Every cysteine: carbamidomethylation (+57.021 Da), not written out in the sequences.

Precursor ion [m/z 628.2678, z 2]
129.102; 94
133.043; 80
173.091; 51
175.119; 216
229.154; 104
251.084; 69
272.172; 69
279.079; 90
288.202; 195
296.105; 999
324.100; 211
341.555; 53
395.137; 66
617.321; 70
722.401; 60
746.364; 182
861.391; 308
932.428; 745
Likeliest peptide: CYADEEAELR (99%)
Modifications: only the fixed ones | Theoretical neutral mass: 1254.5187 Da | Intensity explained: 84% | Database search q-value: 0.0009 | Protein match: MAM and LDL-receptor class A domain-containing protein 1 (MALRD1, A0A2B4S394) | Organism: Stylophora pistillata | Precursor neutral mass: 1254.521 Da
Peaks accounted for:
133.043,a1
175.119,y1
288.202,y2
296.105,a2
324.100,b2
395.137,b3
617.321,y5
746.364,y6
861.391,y7
932.428,y8

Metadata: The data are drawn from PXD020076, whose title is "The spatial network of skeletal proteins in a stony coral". The material is from Stylophora pistillata. Sample conditions: material: skeleton (cleaned skeletal powder); treatment: BS3 cross-linking; extract: EDTA-soluble skeletal organic matrix. Peptides were produced with trypsin as the protease. Instrument for these spectra: Q Exactive HF.